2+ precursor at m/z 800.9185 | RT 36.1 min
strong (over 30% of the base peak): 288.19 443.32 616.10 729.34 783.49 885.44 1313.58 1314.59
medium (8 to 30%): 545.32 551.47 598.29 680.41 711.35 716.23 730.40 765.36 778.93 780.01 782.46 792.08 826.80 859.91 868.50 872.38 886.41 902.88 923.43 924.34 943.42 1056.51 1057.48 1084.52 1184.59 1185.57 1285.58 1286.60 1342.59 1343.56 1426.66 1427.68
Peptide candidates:
#1 IQEETDRLAQELR, 99%
Chemical formula: C66H113N21O25 | Calculated mass: 1599.8216 Da | Bond coverage: 8 of 12 | Protein match: V-type proton ATPase subunit a (Tcirg1, Q91W06) | Species: Mus musculus | Observed mass: 1599.822 Da | Order not fixed by the main ion series: I1-Q2, T5-D6, L8-A9
Fragment matches:
mz,ion
1313.58,b11
443.32,y7^2
1314.59,b11+i
616.10,y10^2 or y5
288.19,y2
885.44,y7
729.34,y6
792.08,precursor-18^2
1426.66,b12
551.47,y9^2
1056.51,b9
1342.59,y11-17
1427.68,b12+i
1285.58,a11
680.41,y11^2
598.29,y5-18
1343.56,y11-17+i
1184.59,b10
730.40,y6+i
545.32,y4
1084.52,y9-17
872.38,b7
716.23,b6
1057.48,b9+i
886.41,y7+i
868.50,y7-17
711.35,y6-18

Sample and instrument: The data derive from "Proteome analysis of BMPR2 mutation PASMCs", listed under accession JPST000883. The analysed material came from Mus musculus. Experimental condition: material: pulmonary artery smooth muscle cells; genotype: BMPR2 mutant, PERK conditional knockout; treatment: hypoxia. Protein cleavage by trypsin. The peptides were measured on Orbitrap Fusion ETD. MS2 resolution: low (0.5 m/z tolerance).